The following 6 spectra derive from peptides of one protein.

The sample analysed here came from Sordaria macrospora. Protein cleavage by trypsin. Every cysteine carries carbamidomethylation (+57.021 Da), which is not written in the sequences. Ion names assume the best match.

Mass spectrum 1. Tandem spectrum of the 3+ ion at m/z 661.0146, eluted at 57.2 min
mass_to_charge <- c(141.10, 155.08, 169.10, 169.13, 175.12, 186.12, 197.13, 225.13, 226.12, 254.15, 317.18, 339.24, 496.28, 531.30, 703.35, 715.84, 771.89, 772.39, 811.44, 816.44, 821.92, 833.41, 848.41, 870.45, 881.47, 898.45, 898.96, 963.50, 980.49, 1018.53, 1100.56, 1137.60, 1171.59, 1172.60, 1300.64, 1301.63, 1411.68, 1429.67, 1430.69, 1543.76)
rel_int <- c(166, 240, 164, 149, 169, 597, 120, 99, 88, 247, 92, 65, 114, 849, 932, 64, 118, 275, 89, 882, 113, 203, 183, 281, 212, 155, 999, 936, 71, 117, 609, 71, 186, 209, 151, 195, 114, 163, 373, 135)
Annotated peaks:
* 155.08 = internal-GP
* 169.10 = b2-NH3
* 169.13 = internal-PV-CO
* 175.12 = y1
* 186.12 = b2
* 197.13 = internal-PV
* 225.13 = b3-H2O
* 226.12 = b3-NH3
* 254.15 = internal-GPV
* 531.30 = y4
* 703.35 = y6
* 771.89 = y13²⁺
* 816.44 = y7
* 881.47 = b9
* 898.45 = y16²⁺
* 963.50 = y8
* 1018.53 = b10
* 1100.56 = y9
* 1171.59 = y10
* 1172.60 = y10 M+1
* 1300.64 = y11
* 1411.68 = y12-H2O
* 1429.67 = y12
Top candidate: GKGPVIEEAHFLGDGLWR
Reliability: secure

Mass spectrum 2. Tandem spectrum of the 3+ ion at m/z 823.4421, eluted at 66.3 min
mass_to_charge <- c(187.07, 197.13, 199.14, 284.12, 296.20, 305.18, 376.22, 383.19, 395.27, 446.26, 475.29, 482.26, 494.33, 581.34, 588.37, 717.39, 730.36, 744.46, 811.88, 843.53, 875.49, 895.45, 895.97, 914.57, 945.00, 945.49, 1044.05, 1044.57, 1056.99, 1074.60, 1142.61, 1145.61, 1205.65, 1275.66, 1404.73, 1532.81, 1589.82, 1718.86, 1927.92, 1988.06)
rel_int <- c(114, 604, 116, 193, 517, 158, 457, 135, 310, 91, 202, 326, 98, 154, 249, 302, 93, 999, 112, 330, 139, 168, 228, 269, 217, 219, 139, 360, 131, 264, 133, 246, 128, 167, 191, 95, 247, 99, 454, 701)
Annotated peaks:
* 187.07 = b2
* 197.13 = internal-PV
* 199.14 = internal-VV
* 284.12 = b3
* 296.20 = internal-PVV
* 305.18 = y3
* 376.22 = y4
* 383.19 = b4
* 395.27 = internal-PVVV
* 475.29 = y5
* 482.26 = b5
* 494.33 = internal-PVVVV
* 581.34 = b6
* 588.37 = y6
* 744.46 = y8
* 843.53 = y9
* 914.57 = y10
* 1074.60 = y11
Top candidate: GEPVVVVAEGKEEACAVGVLVAGTK
Reliability: secure

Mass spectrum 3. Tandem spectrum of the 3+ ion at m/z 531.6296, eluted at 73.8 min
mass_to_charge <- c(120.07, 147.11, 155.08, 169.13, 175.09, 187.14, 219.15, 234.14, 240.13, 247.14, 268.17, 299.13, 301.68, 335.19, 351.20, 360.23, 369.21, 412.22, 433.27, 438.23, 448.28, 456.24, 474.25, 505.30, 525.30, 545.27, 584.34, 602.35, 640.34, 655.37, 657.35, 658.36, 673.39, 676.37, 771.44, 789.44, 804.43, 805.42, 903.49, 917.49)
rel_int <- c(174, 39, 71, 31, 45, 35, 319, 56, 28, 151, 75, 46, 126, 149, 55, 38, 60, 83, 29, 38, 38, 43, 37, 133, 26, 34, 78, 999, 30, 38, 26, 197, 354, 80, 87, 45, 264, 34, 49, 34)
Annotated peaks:
* 147.11 = y1
* 155.08 = internal-PG
* 219.15 = a2
* 234.14 = y2
* 247.14 = b2
* 268.17 = internal-PGL
* 301.68 = y6²⁺
* 335.19 = y3
* 360.23 = b3
* 369.21 = internal-PGLT
* 448.28 = y4
* 505.30 = y5
* 584.34 = y6-H2O
* 602.35 = y6
* 655.37 = y7-H2O
* 658.36 = b7-H2O
* 673.39 = y7
* 676.37 = b7
* 771.44 = b8-H2O
* 804.43 = y8
Top candidate: FVLSGATLMAPGLTSK
Reliability: secure

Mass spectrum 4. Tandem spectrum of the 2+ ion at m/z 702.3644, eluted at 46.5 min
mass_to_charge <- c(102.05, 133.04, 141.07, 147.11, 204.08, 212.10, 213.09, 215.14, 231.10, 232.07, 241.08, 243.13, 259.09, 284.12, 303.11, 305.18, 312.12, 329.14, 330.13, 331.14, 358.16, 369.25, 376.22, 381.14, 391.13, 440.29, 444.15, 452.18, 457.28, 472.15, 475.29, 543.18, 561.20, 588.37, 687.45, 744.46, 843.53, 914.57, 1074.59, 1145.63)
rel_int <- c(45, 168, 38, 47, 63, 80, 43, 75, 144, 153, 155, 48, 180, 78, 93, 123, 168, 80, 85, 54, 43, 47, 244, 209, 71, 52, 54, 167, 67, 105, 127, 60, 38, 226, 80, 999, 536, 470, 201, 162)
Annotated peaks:
* 102.05 = a1
* 133.04 = immonium C(cam)
* 147.11 = y1
* 204.08 = internal-AC-CO
* 231.10 = a2
* 232.07 = internal-AC
* 241.08 = b2-H2O
* 259.09 = b2
* 303.11 = internal-ACA
* 305.18 = y3
* 312.12 = b3-H2O
* 330.13 = b3
* 331.14 = internal-CAV
* 369.25 = internal-VGVL
* 376.22 = y4
* 457.28 = y5-H2O
* 472.15 = b4-H2O
* 475.29 = y5
* 543.18 = b5-H2O
* 561.20 = b5
* 588.37 = y6
* 744.46 = y8
* 843.53 = y9
* 914.57 = y10
* 1074.59 = y11
* 1145.63 = y12
Top candidate: EEACAVGVLVAGTK
Reliability: secure

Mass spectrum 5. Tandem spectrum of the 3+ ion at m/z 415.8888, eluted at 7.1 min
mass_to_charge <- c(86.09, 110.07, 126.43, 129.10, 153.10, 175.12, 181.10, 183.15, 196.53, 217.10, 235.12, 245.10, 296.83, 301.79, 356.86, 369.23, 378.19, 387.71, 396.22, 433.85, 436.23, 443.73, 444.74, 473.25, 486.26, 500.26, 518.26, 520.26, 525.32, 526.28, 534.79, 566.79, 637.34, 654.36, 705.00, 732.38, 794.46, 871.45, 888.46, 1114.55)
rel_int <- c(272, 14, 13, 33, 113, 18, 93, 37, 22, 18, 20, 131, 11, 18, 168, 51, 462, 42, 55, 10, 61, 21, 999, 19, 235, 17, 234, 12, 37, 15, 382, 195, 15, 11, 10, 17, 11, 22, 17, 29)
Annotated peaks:
* 86.09 = immonium L/I
* 110.07 = immonium H
* 175.12 = y1
* 183.15 = a2
* 217.10 = internal-PM[Oxidation]-CO
* 235.12 = internal-PH
* 245.10 = internal-PM[Oxidation]
* 296.83 = y7³⁺
* 369.23 = y3
* 378.19 = y9³⁺
* 387.71 = y6-NH3²⁺
* 396.22 = y6²⁺
* 436.23 = y7-NH3²⁺
* 444.74 = y7²⁺
* 486.26 = y8-CH4SO²⁺
* 518.26 = y8²⁺
* 520.26 = internal-PHER
* 525.32 = y4
* 534.79 = y9-CH4SO²⁺
* 566.79 = y9²⁺
* 637.34 = y5-NH3
* 654.36 = y5
* 871.45 = y7-NH3
* 888.46 = y7
* 1114.55 = y9-H2O
Top candidate: LPM[Oxidation]PHERPPR
Reliability: secure

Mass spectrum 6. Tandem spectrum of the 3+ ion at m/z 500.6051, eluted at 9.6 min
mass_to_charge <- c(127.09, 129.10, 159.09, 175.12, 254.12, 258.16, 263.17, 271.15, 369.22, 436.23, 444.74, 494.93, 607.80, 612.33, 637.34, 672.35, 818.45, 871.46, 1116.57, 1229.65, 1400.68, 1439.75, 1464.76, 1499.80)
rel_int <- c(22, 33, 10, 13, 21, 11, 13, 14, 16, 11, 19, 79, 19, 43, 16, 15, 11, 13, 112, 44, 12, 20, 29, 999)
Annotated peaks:
* 175.12 = y1
* 254.12 = b3-NH3
* 263.17 = y4²⁺
* 271.15 = b3
* 369.22 = y3
* 436.23 = y7-NH3²⁺
* 444.74 = y7²⁺
* 494.93 = precursor-NH3³⁺
* 612.33 = b6
* 637.34 = y5-NH3
* 871.46 = y7-NH3
* 1116.57 = y9
* 1229.65 = y10
* 1499.80 = precursor
Top candidate: GGRLPMPHERPPR
Reliability: secure

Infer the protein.
Translation machinery-associated protein 20 (SMACR_03761, A0A8S8ZH57).

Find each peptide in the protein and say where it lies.
FVLSGATLMAPGLTSK (106-121), GGRLPMPHERPPR (122-134), LPMPHERPPR (125-134), GEPVVVVAEGKEEACAVGVLVAGTK (167-191), EEACAVGVLVAGTK (178-191), GKGPVIEEAHFLGDGLWR (197-214).

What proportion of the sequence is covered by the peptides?
72 of 218 residues (33%).